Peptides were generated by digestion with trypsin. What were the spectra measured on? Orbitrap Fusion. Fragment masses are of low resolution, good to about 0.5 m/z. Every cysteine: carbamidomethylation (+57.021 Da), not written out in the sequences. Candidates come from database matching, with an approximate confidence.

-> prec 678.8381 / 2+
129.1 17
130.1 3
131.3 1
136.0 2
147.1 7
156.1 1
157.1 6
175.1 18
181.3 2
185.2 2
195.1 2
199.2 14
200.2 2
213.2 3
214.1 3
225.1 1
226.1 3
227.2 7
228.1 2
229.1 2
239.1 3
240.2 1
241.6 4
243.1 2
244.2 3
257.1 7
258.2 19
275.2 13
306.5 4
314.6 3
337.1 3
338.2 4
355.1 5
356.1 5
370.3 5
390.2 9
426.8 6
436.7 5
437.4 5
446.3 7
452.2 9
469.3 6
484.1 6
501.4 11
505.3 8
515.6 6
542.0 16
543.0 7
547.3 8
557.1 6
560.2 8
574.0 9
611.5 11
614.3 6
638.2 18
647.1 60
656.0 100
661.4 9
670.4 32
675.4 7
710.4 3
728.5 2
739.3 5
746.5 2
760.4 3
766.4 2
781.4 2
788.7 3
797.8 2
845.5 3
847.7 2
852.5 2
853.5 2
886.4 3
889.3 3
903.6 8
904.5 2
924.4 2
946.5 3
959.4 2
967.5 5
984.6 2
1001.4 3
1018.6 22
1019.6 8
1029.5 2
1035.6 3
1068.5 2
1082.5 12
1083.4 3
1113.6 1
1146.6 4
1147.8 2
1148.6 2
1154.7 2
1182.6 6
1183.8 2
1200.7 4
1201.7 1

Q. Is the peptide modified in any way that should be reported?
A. Yes, list oxidation on M3.

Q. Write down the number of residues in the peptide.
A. Its length is 11 residues.

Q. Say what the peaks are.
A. a1 or y1-H2O = 129.1, y1 = 147.1, b2 = 214.1, y2-NH3 = 258.2, y2 = 275.2, y3 = 390.2, a4 = 446.3, y4 = 505.3, b9 2+ = 542.0, b5 = 611.5, b6 = 739.3, b7 = 852.5, b8 = 967.5, b9 = 1082.5, b9 iso1 = 1083.4, y10 = 1200.7, y10 iso1 = 1201.7

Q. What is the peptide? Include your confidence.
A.
1) RGM(+15.99)LHQLDDQK (prob. 0.99)

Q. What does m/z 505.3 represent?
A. Ion: y4. m/z: 505.3. Corresponds to the last 4 residues (DDQK), charge 1+.

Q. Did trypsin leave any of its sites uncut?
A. Count: 1. Location: after R1.